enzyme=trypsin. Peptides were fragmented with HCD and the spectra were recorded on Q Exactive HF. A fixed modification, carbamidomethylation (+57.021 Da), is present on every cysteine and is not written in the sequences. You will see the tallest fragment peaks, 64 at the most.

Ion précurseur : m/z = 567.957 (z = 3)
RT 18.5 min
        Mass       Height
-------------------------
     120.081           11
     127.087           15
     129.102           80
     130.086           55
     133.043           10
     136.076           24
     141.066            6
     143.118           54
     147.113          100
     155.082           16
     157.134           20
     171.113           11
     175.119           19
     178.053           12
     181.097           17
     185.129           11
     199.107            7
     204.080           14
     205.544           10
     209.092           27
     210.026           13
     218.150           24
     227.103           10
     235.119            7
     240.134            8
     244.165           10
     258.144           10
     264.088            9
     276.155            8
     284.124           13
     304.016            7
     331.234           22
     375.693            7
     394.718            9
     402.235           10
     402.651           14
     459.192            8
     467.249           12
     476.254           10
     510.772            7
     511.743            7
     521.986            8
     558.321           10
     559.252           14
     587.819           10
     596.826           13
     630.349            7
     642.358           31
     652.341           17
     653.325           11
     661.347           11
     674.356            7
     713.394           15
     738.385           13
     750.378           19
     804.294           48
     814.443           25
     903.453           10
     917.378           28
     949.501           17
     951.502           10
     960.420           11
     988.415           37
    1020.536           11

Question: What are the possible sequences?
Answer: EPGPEAGLHTAPLQER, probability 0.99

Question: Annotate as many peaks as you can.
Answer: y1 = 175.12 | a2 = 199.11 | b2-H2O = 209.09 | b2 = 227.10 | b3 = 284.12 | y8-H2O^2+ = 467.25 | y8^2+ = 476.25 | y11-H2O^2+ = 587.82 | y11^2+ = 596.83 | y5 = 642.36 | y12-H2O^2+ = 652.34 | y12^2+ = 661.35 | y6 = 713.39 | y14^2+ = 738.39 | y7 = 814.44 | y8 = 951.50

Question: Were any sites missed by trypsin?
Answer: No missed cleavages.